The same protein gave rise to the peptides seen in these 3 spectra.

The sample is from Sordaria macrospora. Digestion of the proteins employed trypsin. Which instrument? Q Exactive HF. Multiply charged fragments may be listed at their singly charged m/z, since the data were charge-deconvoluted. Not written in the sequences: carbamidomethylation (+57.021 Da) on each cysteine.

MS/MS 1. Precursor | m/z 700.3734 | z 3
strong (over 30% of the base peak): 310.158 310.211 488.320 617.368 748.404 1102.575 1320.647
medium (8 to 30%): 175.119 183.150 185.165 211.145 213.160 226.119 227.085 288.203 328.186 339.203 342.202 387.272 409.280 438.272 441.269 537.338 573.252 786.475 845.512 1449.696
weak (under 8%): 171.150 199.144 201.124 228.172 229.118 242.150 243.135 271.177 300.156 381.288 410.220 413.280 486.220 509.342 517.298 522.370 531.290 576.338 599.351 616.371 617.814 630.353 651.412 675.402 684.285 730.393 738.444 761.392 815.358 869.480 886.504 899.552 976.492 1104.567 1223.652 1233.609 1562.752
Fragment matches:
175.119	y1
288.203	y2
387.272	y3
488.320	y4
617.368	y5
748.404	y6
1102.575	y7
1233.609	y8
1320.647	y9
1449.696	y10
226.119	b3
339.203	b4
438.272	b5
537.338	b6
271.177	y2-17
599.351	y5-18
730.393	y6-18
509.342	a6
171.150	int(VV-28)
183.150	int(PL-28)
185.165	int(LV-28)
199.144	int(VV)
201.124	int(TV)
211.145	int(PL)
213.160	int(LV)
243.135	int(IE)
310.211	int(PLV)
342.202	int(VIE)
409.280	int(PLVV)
441.269	int(VVIE)
486.220	int(MK[+226.0776])
522.370	int(PLVVI)
573.252	int(SMK[+226.0776])
651.412	int(PLVVIE)
Best match: GAPLVVIESMK[+226.0776]METVIR (good, 90%)

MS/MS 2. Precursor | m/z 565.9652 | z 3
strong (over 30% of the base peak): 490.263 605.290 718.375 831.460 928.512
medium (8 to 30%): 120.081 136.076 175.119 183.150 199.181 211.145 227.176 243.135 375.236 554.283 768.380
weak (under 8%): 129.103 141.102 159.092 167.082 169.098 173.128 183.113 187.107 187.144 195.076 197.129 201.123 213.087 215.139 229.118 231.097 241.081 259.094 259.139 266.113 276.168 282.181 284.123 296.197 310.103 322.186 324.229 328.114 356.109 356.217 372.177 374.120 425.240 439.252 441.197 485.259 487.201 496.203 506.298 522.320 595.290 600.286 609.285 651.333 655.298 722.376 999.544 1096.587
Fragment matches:
175.119	y1
276.168	y2
375.236	y3
490.263	y4
605.290	y5
718.375	y6
831.460	y7
928.512	y8
999.544	y9
227.176	b2
356.217	b3
485.259	b4
600.286	b5
768.380	b7
259.139	y2-17
199.181	a2
141.102	int(PA-28)
169.098	int(PA)
173.128	int(VT-28)
183.113	int(VT-18)
183.150	int(PL-28)
195.076	int(S[+27.9949]P-18)
201.123	int(VT)
211.145	int(PL)
213.087	int(S[+27.9949]P)
215.139	int(LE-28)
229.118	int(LD)
231.097	int(EE-28)
241.081	int(EE-18)
243.135	int(LE)
259.094	int(EE)
266.113	int(S[+27.9949]PA-18)
282.181	int(APL)
284.123	int(S[+27.9949]PA)
324.229	int(PLL)
356.109	int(EES[+27.9949]-18)
372.177	int(LEE)
374.120	int(EES[+27.9949])
487.201	int(LEES[+27.9949])
554.283	int(PLLDD)
Best match: ILEES[+27.9949]PAPLLDDVTR (good, 90%)

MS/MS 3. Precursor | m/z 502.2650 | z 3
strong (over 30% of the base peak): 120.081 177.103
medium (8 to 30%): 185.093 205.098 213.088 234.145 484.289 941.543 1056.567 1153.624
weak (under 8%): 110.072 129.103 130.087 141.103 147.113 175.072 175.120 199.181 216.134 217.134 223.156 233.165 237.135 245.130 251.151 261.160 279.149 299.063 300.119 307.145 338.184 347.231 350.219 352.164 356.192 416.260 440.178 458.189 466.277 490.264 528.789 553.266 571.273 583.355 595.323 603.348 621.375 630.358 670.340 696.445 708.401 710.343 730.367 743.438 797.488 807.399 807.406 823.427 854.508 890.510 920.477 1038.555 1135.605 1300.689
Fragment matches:
147.113	y1
234.145	y2
347.231	y3
484.289	y4
583.355	y5
696.445	y6
797.488	y7
854.508	y8
941.543	y9
1056.567	y10
528.789	y10^2
1153.624	y11
1300.689	y12
205.098	b2
352.164	b3
129.103	y1-18
130.087	y1-17
216.134	y2-18
466.277	y4-18
1038.555	y10-18
1135.605	y11-18
177.103	a2
185.093	int(PD-28)
213.088	int(PD)
217.134	int(FP-28)
223.156	int(HL-28)
237.135	int(VH)
245.130	int(FP)
251.151	int(HL)
300.119	int(PDS)
338.184	int(HLS)
350.219	int(LVH)
458.189	int(PDSGT)
571.273	int(PDSGTL)
110.072	imm H
120.081	imm F
Best match: GFFPDSGTLVHLSK (firm, 99%)

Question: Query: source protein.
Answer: Uncharacterized protein (SMACR_01282, A0A8S8ZXI4).

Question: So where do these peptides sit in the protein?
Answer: ILEESPAPLLDDVTR (288-302), GFFPDSGTLVHLSK (402-415), GAPLVVIESMKMETVIR (693-709).

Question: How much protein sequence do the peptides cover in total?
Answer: Of 743 residues, they cover 46 (6%).